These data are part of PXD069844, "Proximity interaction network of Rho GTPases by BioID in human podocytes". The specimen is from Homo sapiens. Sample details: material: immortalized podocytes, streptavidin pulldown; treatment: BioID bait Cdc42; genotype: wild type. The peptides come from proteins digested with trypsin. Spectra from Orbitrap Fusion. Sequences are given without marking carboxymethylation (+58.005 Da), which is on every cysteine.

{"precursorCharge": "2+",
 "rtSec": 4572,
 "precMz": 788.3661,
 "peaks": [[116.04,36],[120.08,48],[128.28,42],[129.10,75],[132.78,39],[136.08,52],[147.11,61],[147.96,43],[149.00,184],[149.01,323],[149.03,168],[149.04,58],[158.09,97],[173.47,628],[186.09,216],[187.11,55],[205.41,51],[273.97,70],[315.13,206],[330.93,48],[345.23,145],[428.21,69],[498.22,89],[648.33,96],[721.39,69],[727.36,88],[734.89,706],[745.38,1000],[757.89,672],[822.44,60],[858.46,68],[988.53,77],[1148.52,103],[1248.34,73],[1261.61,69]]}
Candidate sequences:
1) NAELCEIPPTSDTK - near certain, 99%
Formula: C65H106N16O27S
Monoisotopic mass: 1574.7134 Da
Matched intensity: 38%
Bond coverage: 7 of 13
Protein match: UBX domain-containing protein 4 (UBXN4, Q92575)
Protein positions: 151-164
Observed mass: 1574.718 Da
Residues the ladder does not order: N1-A2, C5-E6, P9-T13
Annotation: {"y1": 147.11, "y6": 648.33, "y7": 745.38, "y8": 858.46, "y10": 1148.52, "y11": 1261.61, "b2": 186.09, "b3": 315.13, "b4": 428.21, "y1-H2O": 129.10, "y7-H2O": 727.36, "a2": 158.09, "internal PPTSD": 498.22}